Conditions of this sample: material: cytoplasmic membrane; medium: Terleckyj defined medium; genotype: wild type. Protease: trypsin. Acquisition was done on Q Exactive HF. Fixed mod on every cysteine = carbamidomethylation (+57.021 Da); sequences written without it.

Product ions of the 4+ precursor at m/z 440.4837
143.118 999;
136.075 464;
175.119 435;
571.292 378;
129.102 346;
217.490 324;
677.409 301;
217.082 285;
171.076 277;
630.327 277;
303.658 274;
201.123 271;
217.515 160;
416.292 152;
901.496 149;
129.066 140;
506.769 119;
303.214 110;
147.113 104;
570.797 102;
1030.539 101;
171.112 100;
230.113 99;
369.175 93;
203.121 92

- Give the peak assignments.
  175.119 -> y_1, 303.214 -> y_2, 416.292 -> y_3, 677.409 -> y_5, 901.496 -> y_7, 1030.539 -> y_8, 630.327 -> y_10++, 171.112 -> b_2, 506.769 -> y_8-H2O++, 570.797 -> y_9-H2O++, 571.292 -> y_9-NH3++, 369.175 -> b_4-H2O, 143.118 -> a_2, 217.082 -> internal-TD, 230.113 -> internal-TQ

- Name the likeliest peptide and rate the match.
  #1 GLTDLTQESHNFIKR (0.99)

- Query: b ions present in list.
  b2.